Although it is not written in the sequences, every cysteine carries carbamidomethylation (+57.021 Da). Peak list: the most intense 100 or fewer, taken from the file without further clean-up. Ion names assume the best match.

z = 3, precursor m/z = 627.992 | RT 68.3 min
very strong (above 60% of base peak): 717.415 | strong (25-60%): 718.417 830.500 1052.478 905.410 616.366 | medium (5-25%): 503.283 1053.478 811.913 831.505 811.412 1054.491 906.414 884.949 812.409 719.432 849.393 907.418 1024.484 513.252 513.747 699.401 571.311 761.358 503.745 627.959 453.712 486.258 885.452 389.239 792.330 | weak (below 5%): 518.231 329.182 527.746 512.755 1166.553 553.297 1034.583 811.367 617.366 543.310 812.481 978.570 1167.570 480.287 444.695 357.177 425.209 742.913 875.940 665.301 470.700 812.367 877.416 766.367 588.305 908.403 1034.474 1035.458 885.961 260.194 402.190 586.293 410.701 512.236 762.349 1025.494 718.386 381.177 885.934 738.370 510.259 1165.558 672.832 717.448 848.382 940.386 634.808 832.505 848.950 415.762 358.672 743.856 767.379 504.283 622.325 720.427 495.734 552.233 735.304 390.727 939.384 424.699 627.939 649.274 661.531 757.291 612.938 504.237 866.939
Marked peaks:
260.194 → y2+
389.239 → y3+
503.283 → y4+
616.366 → y5+
717.415 → y6+
830.500 → y7+
1034.583 → y9+
811.412 → y14++
884.949 → y15++
761.358 → b6+
381.177 → b6++
848.382 → b7+
424.699 → b7++
905.410 → b8+
1052.478 → b9+
1165.558 → b10+
486.258 → y4-NH3+
699.401 → y6-H2O+
812.481 → y7-H2O+
480.287 → y8-H2O++
875.940 → y15-H2O++
444.695 → b8-NH3++
1034.474 → b9-H2O+
1035.458 → b9-NH3+
518.231 → b9-NH3++
738.370 → b13-H2O++
877.416 → a8+
1024.484 → a9+
622.325 → p-NH3+++
329.182 → internal TIN
357.177 → internal INE
504.283 → y4+ M+1
617.366 → y5+ M+1
718.417 → y6+ M+1
811.913 → y14++ M+1
812.409 → y14++ M+2
831.505 → y7+ M+1
832.505 → y7+ M+2
885.452 → y15++ M+1
885.961 → y15++ M+2
906.414 → b8+ M+1
907.418 → b8+ M+2
1025.494 → a9+ M+1
1053.478 → b9+ M+1
Suggested sequence: LFDRDNSGFITINELK
Estimated confidence: firm, 99%
PTMs: none; Calculated monoisotopic mass: 1880.9632 Da; Share of listed intensity explained: 71%; Bonds covered: 11 of 15; Neutral mass: 1880.954 Da

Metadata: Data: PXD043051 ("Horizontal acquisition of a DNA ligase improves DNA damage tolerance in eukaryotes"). The biological source of the sample is Adineta vaga. Sample details: material: whole animal soluble protein extract. Protein digestion was performed with trypsin. The instrument in this experiment was timsTOF Pro.